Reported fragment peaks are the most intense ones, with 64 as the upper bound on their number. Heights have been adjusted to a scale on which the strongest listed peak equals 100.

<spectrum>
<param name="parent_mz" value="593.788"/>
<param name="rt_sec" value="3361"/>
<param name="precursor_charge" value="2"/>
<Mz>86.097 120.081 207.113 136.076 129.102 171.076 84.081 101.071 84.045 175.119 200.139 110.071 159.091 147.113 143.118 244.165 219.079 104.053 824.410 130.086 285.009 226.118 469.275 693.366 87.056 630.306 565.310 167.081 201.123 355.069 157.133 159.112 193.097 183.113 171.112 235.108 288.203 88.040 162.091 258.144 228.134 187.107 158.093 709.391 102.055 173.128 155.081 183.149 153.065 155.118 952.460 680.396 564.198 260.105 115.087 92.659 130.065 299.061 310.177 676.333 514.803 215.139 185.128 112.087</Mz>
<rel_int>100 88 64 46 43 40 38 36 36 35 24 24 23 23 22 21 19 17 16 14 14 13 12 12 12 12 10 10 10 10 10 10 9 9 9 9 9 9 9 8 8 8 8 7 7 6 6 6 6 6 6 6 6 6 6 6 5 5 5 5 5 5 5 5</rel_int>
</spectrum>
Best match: SFQMQYNLR
P(correct): 99%
Calculated mass: 1185.5601 Da
Intensity explained: 47%
Backbone bonds with an ion: 6 of 8
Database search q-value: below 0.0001
Source protein: Aspartate--tRNA ligase, mitochondrial (DARS2, Q6PI48)
Position in protein: 180-188
Precursor neutral mass: 1185.561 Da
Order not shown by the fragments: S1-F2, Y6-N7
Fragment matches: 175.12 -> y1, 288.20 -> y2, 565.31 -> y4, 693.37 -> y5, 824.41 -> y6, 952.46 -> y7, 235.11 -> b2, 158.09 -> y1-NH3, 207.11 -> a2, 84.05 -> Imm-Q-NH3, 86.10 -> Imm-L/I, 87.06 -> Imm-N, 101.07 -> Imm-Q, 104.05 -> Imm-M, 112.09 -> Imm-R-NH3, 120.08 -> Imm-F, 136.08 -> Imm-Y

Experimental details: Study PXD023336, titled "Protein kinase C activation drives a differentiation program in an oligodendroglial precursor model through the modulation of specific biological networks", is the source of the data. The sample is from Homo sapiens. Conditions of this sample: strain: MO3.13 oligodendroglial cell line; material: cells; treatment: untreated control; medium: DMEM high glucose with 10% FBS. Proteins were digested with trypsin. Spectra were recorded on Q Exactive using HCD fragmentation.